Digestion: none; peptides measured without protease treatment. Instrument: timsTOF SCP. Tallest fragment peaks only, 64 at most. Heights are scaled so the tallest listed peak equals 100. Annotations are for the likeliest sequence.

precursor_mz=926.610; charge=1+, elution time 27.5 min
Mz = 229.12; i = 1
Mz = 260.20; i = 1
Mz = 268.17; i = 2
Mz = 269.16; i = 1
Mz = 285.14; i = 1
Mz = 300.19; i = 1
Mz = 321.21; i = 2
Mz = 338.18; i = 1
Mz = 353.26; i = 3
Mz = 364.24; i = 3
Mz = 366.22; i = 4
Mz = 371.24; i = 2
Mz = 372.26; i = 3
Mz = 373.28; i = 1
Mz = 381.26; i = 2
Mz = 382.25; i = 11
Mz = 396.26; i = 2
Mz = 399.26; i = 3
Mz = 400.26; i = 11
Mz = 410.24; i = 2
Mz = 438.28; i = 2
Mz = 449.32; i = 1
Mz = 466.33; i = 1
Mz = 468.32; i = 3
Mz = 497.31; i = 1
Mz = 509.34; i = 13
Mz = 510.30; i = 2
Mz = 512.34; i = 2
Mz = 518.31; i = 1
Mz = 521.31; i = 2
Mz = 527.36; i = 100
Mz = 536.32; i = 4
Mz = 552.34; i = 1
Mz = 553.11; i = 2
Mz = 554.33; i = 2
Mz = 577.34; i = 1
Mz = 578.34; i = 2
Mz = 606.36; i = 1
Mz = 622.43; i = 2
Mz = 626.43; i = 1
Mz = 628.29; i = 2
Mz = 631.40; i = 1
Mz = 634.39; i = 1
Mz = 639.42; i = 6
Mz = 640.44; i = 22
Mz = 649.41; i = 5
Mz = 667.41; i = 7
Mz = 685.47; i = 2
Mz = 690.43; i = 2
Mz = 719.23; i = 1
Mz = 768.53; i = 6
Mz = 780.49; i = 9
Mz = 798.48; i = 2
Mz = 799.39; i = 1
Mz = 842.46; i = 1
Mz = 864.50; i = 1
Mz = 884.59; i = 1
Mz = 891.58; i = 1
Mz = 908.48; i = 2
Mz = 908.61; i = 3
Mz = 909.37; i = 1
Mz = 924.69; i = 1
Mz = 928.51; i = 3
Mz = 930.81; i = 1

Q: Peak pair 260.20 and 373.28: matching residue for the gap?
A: A difference of 113.08 is observed; it matches leucine or isoleucine (L/I), residue mass 113.08.

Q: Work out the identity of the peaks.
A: 260.20 y2; 268.17 internal LPG; 372.26 a4; 373.28 y3; 382.25 b4-H2O; 396.26 internal KLPG; 400.26 b4; 497.31 b5; 527.36 y5; 536.32 b6-H2O; 554.33 b6; 639.42 a7; 640.44 y6; 649.41 b7-H2O; 667.41 b7; 768.53 y7; 780.49 b8; 908.61 prec-H2O

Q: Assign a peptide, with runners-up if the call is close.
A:
1) GTKLPGLLK [99%]